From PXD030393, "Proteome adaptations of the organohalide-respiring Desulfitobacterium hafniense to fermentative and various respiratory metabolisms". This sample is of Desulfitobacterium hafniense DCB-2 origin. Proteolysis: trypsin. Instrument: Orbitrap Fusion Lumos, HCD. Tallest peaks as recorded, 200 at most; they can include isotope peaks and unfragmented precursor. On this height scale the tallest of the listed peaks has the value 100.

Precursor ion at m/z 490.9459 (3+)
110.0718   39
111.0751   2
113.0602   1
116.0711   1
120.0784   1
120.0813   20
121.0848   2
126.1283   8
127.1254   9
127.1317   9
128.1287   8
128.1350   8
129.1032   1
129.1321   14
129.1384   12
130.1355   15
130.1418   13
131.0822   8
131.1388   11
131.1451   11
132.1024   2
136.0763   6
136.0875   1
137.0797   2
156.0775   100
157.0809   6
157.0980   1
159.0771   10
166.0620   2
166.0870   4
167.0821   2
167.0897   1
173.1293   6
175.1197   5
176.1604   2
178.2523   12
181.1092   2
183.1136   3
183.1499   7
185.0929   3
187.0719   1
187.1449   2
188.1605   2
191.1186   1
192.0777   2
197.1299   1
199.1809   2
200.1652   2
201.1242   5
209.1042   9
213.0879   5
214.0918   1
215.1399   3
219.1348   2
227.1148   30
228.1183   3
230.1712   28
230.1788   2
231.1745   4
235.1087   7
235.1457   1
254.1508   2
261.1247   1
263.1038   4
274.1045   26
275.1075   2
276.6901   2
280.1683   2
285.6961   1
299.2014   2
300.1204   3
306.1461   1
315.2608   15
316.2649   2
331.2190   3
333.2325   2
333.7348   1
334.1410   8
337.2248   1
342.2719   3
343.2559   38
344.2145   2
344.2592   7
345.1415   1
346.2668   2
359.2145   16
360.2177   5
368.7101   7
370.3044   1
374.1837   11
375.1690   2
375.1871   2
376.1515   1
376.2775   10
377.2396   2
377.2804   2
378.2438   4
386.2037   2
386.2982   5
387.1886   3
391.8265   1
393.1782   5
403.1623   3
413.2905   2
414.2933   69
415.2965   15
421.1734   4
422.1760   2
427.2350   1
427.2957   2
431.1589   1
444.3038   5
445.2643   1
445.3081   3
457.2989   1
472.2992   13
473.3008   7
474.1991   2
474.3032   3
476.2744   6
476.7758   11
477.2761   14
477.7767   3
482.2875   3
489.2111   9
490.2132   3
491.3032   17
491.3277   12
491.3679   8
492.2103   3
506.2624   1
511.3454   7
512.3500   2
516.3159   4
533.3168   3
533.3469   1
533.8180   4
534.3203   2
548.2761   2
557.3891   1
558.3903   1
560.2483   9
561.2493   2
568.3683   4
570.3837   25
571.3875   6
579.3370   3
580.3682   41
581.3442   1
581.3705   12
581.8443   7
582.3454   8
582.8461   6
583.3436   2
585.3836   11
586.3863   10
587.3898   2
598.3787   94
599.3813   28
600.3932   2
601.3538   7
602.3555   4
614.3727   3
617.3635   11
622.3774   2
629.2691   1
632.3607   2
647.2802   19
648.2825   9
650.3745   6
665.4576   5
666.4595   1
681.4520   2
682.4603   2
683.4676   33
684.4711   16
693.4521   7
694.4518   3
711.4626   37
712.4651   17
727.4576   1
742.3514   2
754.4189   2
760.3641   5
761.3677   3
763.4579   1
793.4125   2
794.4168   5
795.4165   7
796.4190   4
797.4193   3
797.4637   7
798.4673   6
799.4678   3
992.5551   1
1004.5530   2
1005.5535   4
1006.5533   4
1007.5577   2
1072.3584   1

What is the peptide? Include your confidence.
1. [+229.1629]-IAPSILSADFAH (99%)

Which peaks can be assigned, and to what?
156.08 [y1], 598.38 [b4], 414.29 [b2], 580.37 [b4-H2O], 110.07 [Imm-H], 343.26 [b1], 711.46 [b5], 683.47 [a5], 227.11 [y2], 599.38 [b4 isotope], 230.17 [whole tag], 274.10 [internal SAD], 570.38 [a4], 120.08 [Imm-F], 647.28 [y6], 712.47 [b5 isotope], 684.47 [a5 isotope], 415.30 [b2 isotope], 315.26 [a1], 130.14 [reporter], 129.13 [reporter], 130.14 [reporter], 129.14 [reporter], 581.37 [b4-H2O isotope], 131.14 [reporter], 374.18 [y3], 131.15 [reporter], 159.08 [internal SA], 209.10 [y2-H2O], 489.21 [y4], 560.25 [y5], 127.13 [reporter], 648.28 [y6 isotope], 127.13 [reporter], 128.13 [reporter], 128.14 [reporter], 126.13 [reporter], 334.14 [internal ADF], 131.08 [internal SA-CO], 693.45 [b5-H2O], 344.26 [b1 isotope], 235.11 [internal DF-CO], 511.35 [b3], 157.08 [y1 isotope], 173.13 [internal SI-CO], 571.39 [a4 isotope], 201.12 [internal SI], 386.30 [a2], 760.36 [y7], 263.10 [internal DF], 231.17 [whole tag isotope], 421.17 [internal SADF], 185.09 [internal PS], 387.19 [internal LSAD], 183.11 [internal SI-H2O], 228.12 [y2 isotope], 694.45 [b5-H2O isotope], 490.21 [y4 isotope], 761.37 [y7 isotope], 375.19 [y3 isotope], 121.08 [Imm-F isotope], 561.25 [y5 isotope], 742.35 [y7-H2O], 167.08 [internal PS-H2O], 111.08 [Imm-H isotope], 422.18 [internal SADF isotope], 316.26 [a1 isotope], 512.35 [b3 isotope], 275.11 [internal SAD isotope], 629.27 [y6-H2O], 157.10 [internal PS-CO], 187.07 [internal AD]

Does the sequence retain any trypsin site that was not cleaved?
No, none.